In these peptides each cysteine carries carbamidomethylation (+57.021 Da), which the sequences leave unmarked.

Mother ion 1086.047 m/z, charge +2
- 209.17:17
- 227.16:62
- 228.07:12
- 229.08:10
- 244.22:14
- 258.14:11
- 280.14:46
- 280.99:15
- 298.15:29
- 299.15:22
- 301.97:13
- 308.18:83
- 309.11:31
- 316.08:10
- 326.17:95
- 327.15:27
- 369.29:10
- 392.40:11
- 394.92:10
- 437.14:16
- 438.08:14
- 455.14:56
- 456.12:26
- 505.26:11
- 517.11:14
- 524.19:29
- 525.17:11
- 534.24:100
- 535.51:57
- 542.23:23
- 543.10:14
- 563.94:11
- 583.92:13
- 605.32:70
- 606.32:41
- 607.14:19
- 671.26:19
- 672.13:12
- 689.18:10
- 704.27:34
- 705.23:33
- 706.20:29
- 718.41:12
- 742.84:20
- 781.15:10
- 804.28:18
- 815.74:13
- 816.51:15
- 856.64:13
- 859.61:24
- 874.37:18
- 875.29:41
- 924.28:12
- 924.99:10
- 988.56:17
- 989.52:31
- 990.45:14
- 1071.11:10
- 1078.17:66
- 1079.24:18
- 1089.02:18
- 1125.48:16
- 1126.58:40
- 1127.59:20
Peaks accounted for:
b2-H2O 209.17
b2 227.16
a3 298.15
b3-H2O 308.18
b3 326.17
y3 or b4-H2O 437.14
b4 455.14
b5-H2O 524.19
b5-H2O isotope 525.17
y4 534.24
b5 542.23
y5 605.32
b6-H2O 671.26
b6 689.18
y6 704.27
y8 874.37
y9 988.56
y10 1125.48
Top candidate: [+42.0106]-PSVESFELDHNAVVAPYVR (almost certain, 99%)
Modified residues: acetylation on the N-terminus; Calculated mass: 2170.0695 Da; Matched intensity: 43%; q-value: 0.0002; Order taken from the database: P1-S2, E7-D9, A12-V13, P16-R19

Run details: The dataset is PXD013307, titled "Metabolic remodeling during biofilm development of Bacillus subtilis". The material is from Bacillus subtilis subsp. subtilis NCIB 3610 = ATCC 6051 = DSM 10. The sample: strain: NCIB 3610; material: pellicle biofilm cells; time: 28 h. The digesting enzyme was trypsin. Which fragmentation method? HCD. Low-resolution MS/MS; allow 0.5 m/z on fragment masses.